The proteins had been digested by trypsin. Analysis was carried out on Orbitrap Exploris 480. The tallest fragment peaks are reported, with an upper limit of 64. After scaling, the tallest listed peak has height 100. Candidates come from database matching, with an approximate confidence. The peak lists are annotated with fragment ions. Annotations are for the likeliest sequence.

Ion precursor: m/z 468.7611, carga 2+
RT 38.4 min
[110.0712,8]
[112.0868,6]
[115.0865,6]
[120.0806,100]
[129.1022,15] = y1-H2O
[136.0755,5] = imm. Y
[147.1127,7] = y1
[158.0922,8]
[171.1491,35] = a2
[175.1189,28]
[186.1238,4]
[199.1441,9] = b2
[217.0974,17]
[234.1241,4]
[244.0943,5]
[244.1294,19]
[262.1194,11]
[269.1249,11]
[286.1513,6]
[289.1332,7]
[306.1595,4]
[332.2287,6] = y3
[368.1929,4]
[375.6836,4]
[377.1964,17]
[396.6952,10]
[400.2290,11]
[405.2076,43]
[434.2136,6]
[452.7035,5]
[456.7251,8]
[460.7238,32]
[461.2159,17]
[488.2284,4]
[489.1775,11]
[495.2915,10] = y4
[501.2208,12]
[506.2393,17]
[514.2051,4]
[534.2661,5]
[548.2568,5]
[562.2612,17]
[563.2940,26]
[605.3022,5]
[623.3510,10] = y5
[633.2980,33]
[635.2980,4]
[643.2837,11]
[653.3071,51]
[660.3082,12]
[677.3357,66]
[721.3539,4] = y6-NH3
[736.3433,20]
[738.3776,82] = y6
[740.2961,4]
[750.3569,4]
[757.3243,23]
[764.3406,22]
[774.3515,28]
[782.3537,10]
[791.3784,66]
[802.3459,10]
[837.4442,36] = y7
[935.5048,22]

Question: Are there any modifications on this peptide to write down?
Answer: Modifications to report: none.

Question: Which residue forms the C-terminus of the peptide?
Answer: It is lysine (K).

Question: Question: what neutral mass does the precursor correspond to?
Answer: Mass (neutral) 935.508 Da, computed as (m/z − 1.00728) × 2.

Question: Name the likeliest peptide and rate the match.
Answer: {"VVDQYGKK": 0.99}